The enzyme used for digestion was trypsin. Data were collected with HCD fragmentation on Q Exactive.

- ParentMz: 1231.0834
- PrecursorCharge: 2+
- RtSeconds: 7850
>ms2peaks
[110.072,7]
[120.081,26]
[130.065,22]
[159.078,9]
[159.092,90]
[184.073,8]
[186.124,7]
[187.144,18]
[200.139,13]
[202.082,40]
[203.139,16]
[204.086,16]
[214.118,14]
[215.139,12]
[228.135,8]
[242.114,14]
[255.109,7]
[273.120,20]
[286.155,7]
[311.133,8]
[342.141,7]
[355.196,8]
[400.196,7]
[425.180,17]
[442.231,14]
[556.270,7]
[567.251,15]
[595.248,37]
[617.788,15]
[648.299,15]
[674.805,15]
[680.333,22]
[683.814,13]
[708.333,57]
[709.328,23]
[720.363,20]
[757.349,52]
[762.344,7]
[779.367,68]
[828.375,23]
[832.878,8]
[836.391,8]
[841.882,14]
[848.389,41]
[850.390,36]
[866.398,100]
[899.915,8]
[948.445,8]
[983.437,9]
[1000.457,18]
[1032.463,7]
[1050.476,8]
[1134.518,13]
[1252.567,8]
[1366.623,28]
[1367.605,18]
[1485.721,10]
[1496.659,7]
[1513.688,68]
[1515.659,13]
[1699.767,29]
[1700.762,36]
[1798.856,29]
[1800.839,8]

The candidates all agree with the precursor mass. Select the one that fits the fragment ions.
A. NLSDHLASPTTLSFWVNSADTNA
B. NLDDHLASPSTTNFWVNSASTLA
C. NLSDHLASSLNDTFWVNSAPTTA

B, which is NLDDHLASPSTTNFWVNSASTLA. The counts of b and y ions that match are 3 for A, 17 for B and 4 for C.

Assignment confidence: confident, 99%
Assigned peaks:
- b_8, 866.398
- Imm-W, 159.092
- b_14, 1513.688
- b_7, 779.367
- b_6, 708.333
- b_14(2+), 757.349
- b_8-18, 848.389
- internal NS, 202.082
- b_5, 595.248
- b_15(2+), 850.390
- b_15 isotope, 1700.762
- b_16, 1798.856
- b_15, 1699.767
- b_13, 1366.623
- Imm-F, 120.081
- a_6, 680.333
- internal NSA, 273.120
- internal TL-28, 187.144
- b_18(2+), 1000.457
- y_2, 203.139
- internal PSTTNF, 648.299
- a_5, 567.251
- b_12-18(2+), 617.788
- b_13-18(2+), 674.805
- internal VN, 214.118
- b_15-17(2+), 841.882
- b_13(2+), 683.814
- b_11-17, 1134.518
- a_2, 200.139
- internal TL, 215.139
- internal NS-18, 184.073
- b_16(2+), 899.915
- b_2, 228.135
- b_12, 1252.567
- b_10, 1050.476
- internal NSA-18, 255.109
- Imm-H, 110.072
- internal VN-28, 186.124
- internal WVN, 400.196
- b_14-17, 1496.659
- b_10-18, 1032.463
- b_7-17, 762.344
- internal WV, 286.155